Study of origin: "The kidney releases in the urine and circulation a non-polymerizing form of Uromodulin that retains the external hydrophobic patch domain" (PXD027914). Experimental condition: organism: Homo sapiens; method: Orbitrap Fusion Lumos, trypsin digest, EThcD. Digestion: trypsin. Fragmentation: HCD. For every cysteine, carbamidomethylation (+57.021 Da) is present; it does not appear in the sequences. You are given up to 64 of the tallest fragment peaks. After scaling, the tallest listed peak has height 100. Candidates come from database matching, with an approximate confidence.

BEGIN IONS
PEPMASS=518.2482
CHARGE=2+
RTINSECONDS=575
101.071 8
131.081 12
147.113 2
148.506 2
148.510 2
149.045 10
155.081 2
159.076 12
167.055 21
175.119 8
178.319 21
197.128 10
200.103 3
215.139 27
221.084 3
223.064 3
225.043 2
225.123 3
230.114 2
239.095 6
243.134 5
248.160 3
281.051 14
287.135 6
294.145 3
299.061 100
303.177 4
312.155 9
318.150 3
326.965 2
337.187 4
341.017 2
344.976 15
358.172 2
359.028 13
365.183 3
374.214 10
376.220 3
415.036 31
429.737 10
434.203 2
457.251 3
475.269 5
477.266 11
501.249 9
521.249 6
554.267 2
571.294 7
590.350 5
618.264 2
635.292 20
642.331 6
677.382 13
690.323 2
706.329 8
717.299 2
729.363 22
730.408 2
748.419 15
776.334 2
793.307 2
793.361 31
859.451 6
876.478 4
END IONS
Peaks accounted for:
mz,ion
101.071,immonium Q
175.119,y1
215.139,a2
225.123,b2-H2O
243.134,b2
303.177,y2
312.155,b3-H2O
318.150,y5++
374.214,y3
457.251,y4-CH4SO
521.249,y4
571.294,y5-CH4SO
618.264,y5-NH3
635.292,y5
642.331,y6-CH4SO
706.329,y6
729.363,y7-CH4SO
776.334,y7-NH3
793.361,y7
Plausible peptides:
- ELSANM[Oxidation]AQR (confidence 0.99)
Modified residues: oxidation on M6
Elemental formula: C40H70N14O16S
Monoisotopic mass: 1034.4815 Da
Mass error: +0.3 ppm
Bonds covered: 7 of 8
Observed mass: 1034.482 Da
Stretches of unproven order: E1-L2
Likely co-fragmented peptide: SAQASLTQTK (2+, m/z 517.78): y1 147.113, b2 159.076, y2 248.160, b3 287.135, b4 358.172, y3 376.220, y4 477.266, y5 590.350, y6 677.382, y7 748.419, y8 876.478